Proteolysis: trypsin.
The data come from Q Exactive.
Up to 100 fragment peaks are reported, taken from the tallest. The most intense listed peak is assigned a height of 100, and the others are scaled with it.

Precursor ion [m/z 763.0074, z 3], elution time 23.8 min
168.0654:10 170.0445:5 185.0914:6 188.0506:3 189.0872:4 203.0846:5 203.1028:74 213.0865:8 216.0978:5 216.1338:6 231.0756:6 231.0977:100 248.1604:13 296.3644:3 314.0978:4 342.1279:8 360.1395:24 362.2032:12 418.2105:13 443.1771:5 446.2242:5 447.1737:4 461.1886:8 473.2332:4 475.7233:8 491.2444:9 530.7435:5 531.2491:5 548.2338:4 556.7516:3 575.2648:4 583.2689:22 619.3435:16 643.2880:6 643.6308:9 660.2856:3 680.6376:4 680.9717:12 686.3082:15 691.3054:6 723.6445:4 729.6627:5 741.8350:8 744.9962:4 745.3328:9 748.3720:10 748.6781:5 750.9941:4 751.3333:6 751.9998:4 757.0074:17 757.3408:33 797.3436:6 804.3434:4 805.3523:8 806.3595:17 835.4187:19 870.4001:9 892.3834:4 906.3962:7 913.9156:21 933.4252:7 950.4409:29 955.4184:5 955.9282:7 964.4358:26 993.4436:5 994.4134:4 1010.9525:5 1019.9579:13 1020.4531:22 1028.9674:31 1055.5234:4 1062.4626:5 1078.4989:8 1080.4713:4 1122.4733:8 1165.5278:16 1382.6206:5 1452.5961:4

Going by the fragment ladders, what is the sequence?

The precursor ion (m/z 763.0074, charge 3+) has a neutral mass of 2286.000 Da.

Here is the y series, read from the C-terminus and starting from water plus a proton (19.018):
y2 248.1604: +229.1426 = possibly K + T (order not shown)
y3 362.2032: +114.0428 = N
y4 491.2444: +129.0412 = E
y5 619.3435: +128.0991 = K
y6 748.3720: +129.0285 = E
y7 835.4187: +87.0467 = S
y8 950.4409: +115.0222 = D
y9 1078.4989: +128.0580 = Q
y10 1165.5278: +87.0289 = S
Spacing between the final y ion and MH+: 1121.48 = a gap (residues unknown)

b series, read from the N-terminus, starting from a proton (1.007):
b2 231.0977: +230.0904 = possibly E + T, or M + V (order not shown)
b3 360.1395: +129.0418 = E
b4 461.1886: +101.0491 = T
b 805.3523: +344.1637 = a gap (residues unknown)
b 906.3962: +101.0439 = T
b 993.4436: +87.0474 = S
b 1122.4733: +129.0297 = E
b 1452.5961: +330.1228 = a gap (residues unknown)

Sequence with mass gaps: [230.0904 Da]ET[344.1637 Da]TSESQDSEKEN[229.1426 Da].

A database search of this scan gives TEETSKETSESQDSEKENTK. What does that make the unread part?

- TE: calculated 230.090, observed 230.0904
- SKE: calculated 344.170, observed 344.1637
- TK: calculated 229.143, observed 229.1426
Calculated mass 2285.998 Da; observed 2286.000 Da.

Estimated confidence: very high
Explained peaks: int TS 189.0872 | a2 203.1028 | b2-H2O 213.0865 | int SQ 216.0978 | int SK 216.1338 | b2 231.0977 | y2 248.1604 | b3-H2O 342.1279 | b3 360.1395 | y3 362.2032 | y7++ 418.2105 | b4-H2O 443.1771 | int ETSK 446.2242 | int EETS 447.1737 | b4 461.1886 | y4-H2O 473.2332 | y8++ 475.7233 | y4 491.2444 | y9-H2O++ 530.7435 | y9-NH3++ 531.2491 | y10++ 583.2689 | y5 619.3435 | b12-H2O++ 660.2856 | y18+++ 686.3082 | y12++ 691.3054 | y13++ 741.8350 | y6 748.3720 | precursor-H2O+++ 757.0074 | precursor-NH3+++ 757.3408 | y14-H2O++ 797.3436 | b7 805.3523 | y14++ 806.3595 | y7 835.4187 | y15++ 870.4001 | b8 906.3962 | y16++ 913.9156 | y8-NH3 933.4252 | y8 950.4409 | y17-H2O++ 955.4184 | y17-NH3++ 955.9282 | y17++ 964.4358 | b9 993.4436 | y18-H2O++ 1019.9579 | y18-NH3++ 1020.4531 | y18++ 1028.9674 | y9 1078.4989 | b10 1122.4733 | y10 1165.5278 | b13 1452.5961